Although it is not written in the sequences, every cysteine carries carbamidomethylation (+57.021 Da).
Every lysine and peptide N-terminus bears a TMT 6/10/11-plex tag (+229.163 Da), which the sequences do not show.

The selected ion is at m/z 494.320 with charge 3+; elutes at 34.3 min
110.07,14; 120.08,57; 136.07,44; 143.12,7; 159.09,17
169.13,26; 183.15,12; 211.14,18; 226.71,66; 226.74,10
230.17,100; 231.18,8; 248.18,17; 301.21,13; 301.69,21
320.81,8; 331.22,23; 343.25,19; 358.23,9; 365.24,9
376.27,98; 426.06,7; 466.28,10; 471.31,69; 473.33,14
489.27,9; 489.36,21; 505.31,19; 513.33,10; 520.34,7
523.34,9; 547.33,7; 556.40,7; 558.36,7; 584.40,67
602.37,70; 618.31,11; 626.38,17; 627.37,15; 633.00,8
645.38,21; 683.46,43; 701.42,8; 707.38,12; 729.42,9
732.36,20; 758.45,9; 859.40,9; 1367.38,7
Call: IQLVPVPEK
Confidence: 99%
Alternatives: -
PTMs: only the fixed ones
Formula: C64[13C]8H123N13[15N]2O17
Calculated mass: 1479.9430 Da
Explained intensity: 47%
Cleavages seen: 7 of 8
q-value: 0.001
Observed mass: 1479.938 Da
Ions assigned: 230.17 [whole tag] | 376.27 [y1] | 602.37 [y3] | 471.31 [b2] | 584.40 [b3] | 683.46 [b4] | 301.69 [y3(2+)] | 343.25 [b1] | 505.31 [y2] | 231.18 [whole tag+i] | 556.40 [a3]

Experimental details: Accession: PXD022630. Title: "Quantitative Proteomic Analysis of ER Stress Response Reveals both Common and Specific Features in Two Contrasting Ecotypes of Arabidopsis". Taxonomy: Arabidopsis thaliana. Proteins were subjected to digestion with trypsin. Spectra were recorded on Q Exactive using HCD fragmentation.